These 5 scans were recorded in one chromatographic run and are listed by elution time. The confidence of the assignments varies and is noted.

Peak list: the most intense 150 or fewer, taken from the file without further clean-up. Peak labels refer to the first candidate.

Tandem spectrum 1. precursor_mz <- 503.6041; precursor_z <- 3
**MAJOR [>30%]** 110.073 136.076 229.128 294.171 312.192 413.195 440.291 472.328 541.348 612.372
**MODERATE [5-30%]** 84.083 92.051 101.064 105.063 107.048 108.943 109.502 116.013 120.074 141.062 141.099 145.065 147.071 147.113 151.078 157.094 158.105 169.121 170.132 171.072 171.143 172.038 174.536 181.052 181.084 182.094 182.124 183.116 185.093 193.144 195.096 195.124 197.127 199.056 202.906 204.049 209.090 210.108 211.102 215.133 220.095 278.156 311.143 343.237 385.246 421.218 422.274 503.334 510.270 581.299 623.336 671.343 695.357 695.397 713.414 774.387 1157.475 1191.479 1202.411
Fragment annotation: 84.083: K-NH3 immonium, 147.113: y1, 157.094: a2, 185.093: b2, 343.237: y3, 413.195: b4, 422.274: y4-H2O, 440.291: y4, 510.270: b5, 541.348: y5, 581.299: b6, 612.372: y6, 695.397: y7-H2O, 713.414: y7
Candidate peptides:
1. SPVEPAQSTATPPVK (prob. 99%)
Error: +1.5 ppm | Bond coverage: 10 of 14 | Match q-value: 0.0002 | Order taken from the database: S1-P2, V3-E4, Q7-S8, P13-V14

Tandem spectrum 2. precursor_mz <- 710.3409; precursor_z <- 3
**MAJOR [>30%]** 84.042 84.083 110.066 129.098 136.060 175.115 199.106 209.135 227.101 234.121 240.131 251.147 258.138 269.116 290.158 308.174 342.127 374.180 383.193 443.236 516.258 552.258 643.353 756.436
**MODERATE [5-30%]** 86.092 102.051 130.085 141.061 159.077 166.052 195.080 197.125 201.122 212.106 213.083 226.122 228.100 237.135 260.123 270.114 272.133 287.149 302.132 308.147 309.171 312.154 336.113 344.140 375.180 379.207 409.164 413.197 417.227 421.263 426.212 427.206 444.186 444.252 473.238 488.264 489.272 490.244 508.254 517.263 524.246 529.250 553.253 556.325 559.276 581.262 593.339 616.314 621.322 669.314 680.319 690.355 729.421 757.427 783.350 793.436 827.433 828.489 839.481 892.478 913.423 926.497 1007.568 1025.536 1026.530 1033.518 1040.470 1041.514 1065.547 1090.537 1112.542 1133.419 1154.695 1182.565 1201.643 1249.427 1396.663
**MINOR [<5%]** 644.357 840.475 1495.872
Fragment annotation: 84.042: E-H2O immonium, 175.115: y1, 251.147: b2, 272.133: y2-NH3, 290.158: b3-H2O, 308.174: b3, 379.207: HGLA internal, 421.263: b4, 426.212: y4-NH3, 443.236: y4, 508.254: y9-NH3++, 556.325: y5, 593.339: a6, 621.322: b6, 643.353: y6, 644.357: y6 M+1, 756.436: y7, 757.427: y7 M+1, 839.481: y8-CH4SO, 840.475: y8-CH4SO M+1, 1025.536: y10-CH4SO, 1040.470: b9
Candidate peptides:
1. IHGLAEC(+57.02)MQGEM(+15.99)ISLPGNR (prob. 80%)
2. IHGLAEC(+57.02)M(+15.99)QGEMISLPGNR (prob. 20%)

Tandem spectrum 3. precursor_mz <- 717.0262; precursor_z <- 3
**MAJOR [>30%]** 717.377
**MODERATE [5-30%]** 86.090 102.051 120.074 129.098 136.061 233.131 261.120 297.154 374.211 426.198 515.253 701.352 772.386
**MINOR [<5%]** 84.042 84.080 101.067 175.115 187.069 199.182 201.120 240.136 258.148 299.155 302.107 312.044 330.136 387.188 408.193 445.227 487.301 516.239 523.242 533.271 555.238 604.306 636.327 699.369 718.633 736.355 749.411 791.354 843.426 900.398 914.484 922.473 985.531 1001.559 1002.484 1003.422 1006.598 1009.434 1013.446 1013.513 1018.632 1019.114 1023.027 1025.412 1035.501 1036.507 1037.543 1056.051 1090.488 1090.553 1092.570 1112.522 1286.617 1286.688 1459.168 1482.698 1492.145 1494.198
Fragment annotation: 84.080: K-NH3 immonium, 199.182: a2, 240.136: AAP internal, 258.148: y2-H2O, 374.211: b3, 387.188: y3-H2O, 487.301: b4, 515.253: y4-H2O, 516.239: y4-NH3, 533.271: y4, 604.306: y5, 701.352: y6, 749.411: b6, 772.386: y7, 843.426: y8, 914.484: y9, 985.531: y10
Candidate peptides:
1. LIM(+15.99)IFDSAEGAAAAAPAQEEK (prob. 99%)
Error: +7.4 ppm | Bond coverage: 10 of 20 | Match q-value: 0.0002 | Order taken from the database: L1-M3, F5-D6, S7-A11, Q18-K21

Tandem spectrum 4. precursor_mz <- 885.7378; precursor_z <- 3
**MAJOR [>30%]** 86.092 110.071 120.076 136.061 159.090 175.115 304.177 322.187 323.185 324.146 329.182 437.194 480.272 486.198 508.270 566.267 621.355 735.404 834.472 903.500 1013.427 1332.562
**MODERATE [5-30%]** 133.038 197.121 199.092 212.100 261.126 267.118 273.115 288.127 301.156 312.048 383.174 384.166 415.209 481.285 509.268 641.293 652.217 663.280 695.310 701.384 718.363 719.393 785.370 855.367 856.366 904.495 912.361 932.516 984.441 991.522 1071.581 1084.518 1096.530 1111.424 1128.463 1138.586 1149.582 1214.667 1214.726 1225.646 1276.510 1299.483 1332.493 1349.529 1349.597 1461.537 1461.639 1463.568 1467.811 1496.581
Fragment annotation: 110.071: H immonium, 159.090: W immonium, 175.115: y1, 273.115: y2-NH3, 301.156: NVS internal, 304.177: b3-H2O, 322.187: b3, 323.185: b3 M+1, 480.272: a4, 508.270: b4, 509.268: b4 M+1, 566.267: y4, 621.355: b5, 695.310: y5, 718.363: b6-NH3, 735.404: b6, 834.472: b7, 855.367: y6, 903.500: b8-H2O, 904.495: b8-H2O M+1, 912.361: y7, 1013.427: y8, 1111.424: y9-NH3, 1128.463: y9, 1332.493: y11, 1461.537: y12
Candidate peptides:
1. ALHWLNVSC(+57.02)LEGFDTGC(+57.02)EEFDR (prob. 99%)
Error: +14.5 ppm | Bond coverage: 14 of 21 | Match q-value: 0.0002 | Order taken from the database: A1-H3, S8-L10, G12-F13, E19-D21

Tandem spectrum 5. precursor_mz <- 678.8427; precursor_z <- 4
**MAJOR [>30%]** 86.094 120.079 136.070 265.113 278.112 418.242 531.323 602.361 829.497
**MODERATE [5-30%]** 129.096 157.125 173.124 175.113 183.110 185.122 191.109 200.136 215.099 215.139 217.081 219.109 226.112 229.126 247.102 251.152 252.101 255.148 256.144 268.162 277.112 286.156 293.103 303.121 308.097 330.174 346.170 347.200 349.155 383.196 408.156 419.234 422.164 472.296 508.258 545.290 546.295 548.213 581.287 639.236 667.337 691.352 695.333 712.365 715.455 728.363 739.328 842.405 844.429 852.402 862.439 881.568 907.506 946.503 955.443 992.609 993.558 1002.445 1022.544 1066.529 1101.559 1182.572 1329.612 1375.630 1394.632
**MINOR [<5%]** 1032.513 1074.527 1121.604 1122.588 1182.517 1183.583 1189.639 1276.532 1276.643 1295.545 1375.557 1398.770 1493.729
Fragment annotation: 86.094: L/I immonium, 120.079: F immonium, 175.113: y1, 215.099: DV internal, 229.126: y2-NH3, 251.152: LH internal, 265.113: a2, 278.112: YN internal, 293.103: b2, 330.174: y3-NH3, 347.200: y3, 418.242: y4, 422.164: b3-H2O, 531.323: y5, 602.361: y6, 639.236: b5-H2O, 715.455: y7, 829.497: y8, 852.402: b14-NH3++, 1002.445: b8-H2O, 1189.639: y11-NH3, 1276.532: b10-H2O, 1375.557: b11-H2O
Candidate peptides:
1. EYFC(+57.02)GLLHNC(+57.02)VLDVYNLALATAR (prob. 90%)
Error: +8.0 ppm | Bond coverage: 8 of 22 | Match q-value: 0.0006 | Order taken from the database: E1-Y2, F3-Y15, T21-A22

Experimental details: Enzymatic digestion was performed using trypsin.